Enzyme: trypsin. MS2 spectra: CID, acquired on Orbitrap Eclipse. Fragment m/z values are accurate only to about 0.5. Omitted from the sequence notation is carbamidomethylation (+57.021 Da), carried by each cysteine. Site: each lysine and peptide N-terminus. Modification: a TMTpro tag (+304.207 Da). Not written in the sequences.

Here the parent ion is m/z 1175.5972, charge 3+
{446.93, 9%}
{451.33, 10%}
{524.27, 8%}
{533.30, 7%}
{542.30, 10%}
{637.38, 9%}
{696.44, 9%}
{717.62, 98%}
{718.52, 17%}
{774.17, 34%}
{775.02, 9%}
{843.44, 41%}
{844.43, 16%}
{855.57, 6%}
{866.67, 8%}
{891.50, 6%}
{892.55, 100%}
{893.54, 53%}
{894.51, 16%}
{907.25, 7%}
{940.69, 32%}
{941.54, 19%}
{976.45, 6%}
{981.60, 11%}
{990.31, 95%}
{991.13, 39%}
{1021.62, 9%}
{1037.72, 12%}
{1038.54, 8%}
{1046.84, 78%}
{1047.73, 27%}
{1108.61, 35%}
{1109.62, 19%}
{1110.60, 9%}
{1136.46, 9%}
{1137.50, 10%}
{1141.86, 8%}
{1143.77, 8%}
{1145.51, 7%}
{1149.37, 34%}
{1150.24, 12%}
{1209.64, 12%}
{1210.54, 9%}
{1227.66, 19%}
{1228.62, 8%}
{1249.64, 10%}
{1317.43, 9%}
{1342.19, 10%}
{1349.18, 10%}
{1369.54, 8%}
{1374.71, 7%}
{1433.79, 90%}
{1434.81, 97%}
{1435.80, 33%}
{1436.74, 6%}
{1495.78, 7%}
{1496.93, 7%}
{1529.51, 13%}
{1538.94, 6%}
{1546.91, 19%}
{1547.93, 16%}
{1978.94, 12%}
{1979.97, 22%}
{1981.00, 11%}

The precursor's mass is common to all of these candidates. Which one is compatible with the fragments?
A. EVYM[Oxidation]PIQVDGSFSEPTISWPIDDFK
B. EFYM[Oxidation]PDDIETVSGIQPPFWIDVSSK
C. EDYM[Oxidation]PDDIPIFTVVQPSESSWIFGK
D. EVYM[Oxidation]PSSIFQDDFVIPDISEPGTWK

Pick D, EVYM[Oxidation]PSSIFQDDFVIPDISEPGTWK. Matches (b and y ions) = 8 for A, 3 for B, 2 for C and 20 for D.

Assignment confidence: very high, 99%
Matched peaks: {"y(5)": 892.55, "y(10)^2": 717.62, "y(10)+i": 1434.81, "b(14)^2": 990.31, "y(10)": 1433.79, "b(15)^2": 1046.84, "y(5)+i": 893.54, "b(4)": 843.44, "y(7)": 1108.61, "y(11)^2": 774.17, "y(17)^2": 1149.37, "b(13)^2": 940.69, "b(8)": 1227.66, "y(11)": 1546.91, "y(7)+i": 1109.62, "b(4)+i": 844.43, "y(11)+i": 1547.93, "b(14)": 1978.94, "b(15)-H2O^2": 1037.72, "y(1)": 451.33, "y(19)^2": 1249.64, "y(2)": 637.38, "y(5)^2": 446.93, "y(6)": 1021.62, "b(20)^2": 1317.43, "b(3)": 696.44, "b(8)+i": 1228.62, "b(17)-H2O^2": 1143.77, "b(2)": 533.30, "y(23)^2": 1496.93, "b(9)": 1374.71}